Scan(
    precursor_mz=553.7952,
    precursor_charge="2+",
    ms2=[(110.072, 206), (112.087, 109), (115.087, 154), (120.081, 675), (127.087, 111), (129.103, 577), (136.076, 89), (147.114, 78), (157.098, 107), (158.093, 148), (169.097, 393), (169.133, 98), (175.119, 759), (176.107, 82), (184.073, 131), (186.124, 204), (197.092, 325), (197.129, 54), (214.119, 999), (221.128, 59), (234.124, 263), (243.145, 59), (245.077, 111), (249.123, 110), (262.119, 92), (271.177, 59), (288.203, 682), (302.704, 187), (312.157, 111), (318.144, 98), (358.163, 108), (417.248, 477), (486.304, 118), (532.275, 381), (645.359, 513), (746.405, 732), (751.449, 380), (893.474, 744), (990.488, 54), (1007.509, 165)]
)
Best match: VNFTIDEIR
Est. probability: 99%
Alternatives: none
Modifications: none | Precursor mass error: -0.8 ppm | Explained intensity: 72% | Bonds covered: 8 of 8 | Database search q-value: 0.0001 | Source protein: Elongation factor 2 (cot-3, Q96X45) | Protein positions: 2-10 | Order taken from the database: none
What each peak is: 175.119 y1 +R | 288.203 y2 +I | 417.248 y3 +E | 532.275 y4 +D | 645.359 y5 +I | 746.405 y6 +T | 893.474 y7 +F | 1007.509 y8 +N | 214.119 b2 +VN | 158.093 y1-NH3 | 271.177 y2-NH3 | 990.488 y8-NH3 | 197.092 b2-NH3 | 186.124 a2 | 221.128 FT-CO internal | 234.124 NF-CO internal | 245.077 DE internal | 249.123 FT internal | 262.119 NF internal | 358.163 IDE internal | 112.087 Imm-R-NH3 | 120.081 Imm-F

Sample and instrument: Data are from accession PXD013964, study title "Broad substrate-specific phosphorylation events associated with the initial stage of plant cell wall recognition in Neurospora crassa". The sample under study is from Neurospora crassa. For digestion, trypsin was used. Spectrometer: Q Exactive.